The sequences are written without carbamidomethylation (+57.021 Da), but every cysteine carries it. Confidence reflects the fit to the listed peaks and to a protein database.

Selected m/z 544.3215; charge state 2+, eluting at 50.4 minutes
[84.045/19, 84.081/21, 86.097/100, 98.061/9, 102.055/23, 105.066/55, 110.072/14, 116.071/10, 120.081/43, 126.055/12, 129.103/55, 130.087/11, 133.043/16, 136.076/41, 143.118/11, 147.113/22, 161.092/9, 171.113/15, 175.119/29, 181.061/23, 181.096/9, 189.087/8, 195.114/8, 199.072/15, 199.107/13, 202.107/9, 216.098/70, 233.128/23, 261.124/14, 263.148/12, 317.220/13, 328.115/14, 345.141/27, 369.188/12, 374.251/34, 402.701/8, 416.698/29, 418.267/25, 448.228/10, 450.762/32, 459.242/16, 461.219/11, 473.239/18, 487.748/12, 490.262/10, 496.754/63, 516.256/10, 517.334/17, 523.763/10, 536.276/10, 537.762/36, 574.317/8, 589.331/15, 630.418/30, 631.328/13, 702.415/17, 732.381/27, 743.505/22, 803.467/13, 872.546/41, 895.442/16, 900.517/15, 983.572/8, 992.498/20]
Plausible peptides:
  SQEILVTGIK [99%]
Calculated monoisotopic mass: 1086.6285 Da
Mass error: -0.0 ppm
Bonds covered: 7 of 9
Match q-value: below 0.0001
From protein: ATP synthase subunit beta (Esi_0327_0021, D7FXG1)
Protein positions: 156-165
Neutral mass: 1086.628 Da
Annotated peaks: 84.045: immonium E-H2O, 84.081: immonium K-NH3, 86.097: immonium L/I, 102.055: immonium E, 129.103: y1-H2O, 130.087: y1-NH3, 147.113: y1, 199.072: b2-NH3, 216.098: b2, 317.220: y3, 328.115: b3-NH3, 345.141: b3, 418.267: y4, 517.334: y5, 630.418: y6, 743.505: y7, 872.546: y8, 983.572: y9-NH3

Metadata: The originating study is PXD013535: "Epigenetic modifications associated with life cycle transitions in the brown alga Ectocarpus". Derived from Ectocarpus siliculosus. Histones acid-extracted from isolated nuclei, TCA-precipitated, separated on 14% SDS-PAGE; bands excised and digested with trypsin/LysC (or chymotrypsin, ArgC, elastase); nanoLC-MS/MS on Q Exactive HF-X or TripleTOF 6600, Mascot search. Experimental condition: strain: Ec32; material: histones from isolated nuclei; extract: acid-extracted histones, SDS-PAGE gel band, protease digest. Protease for the digest: trypsin. Spectra were recorded on Q Exactive HF-X using HCD fragmentation.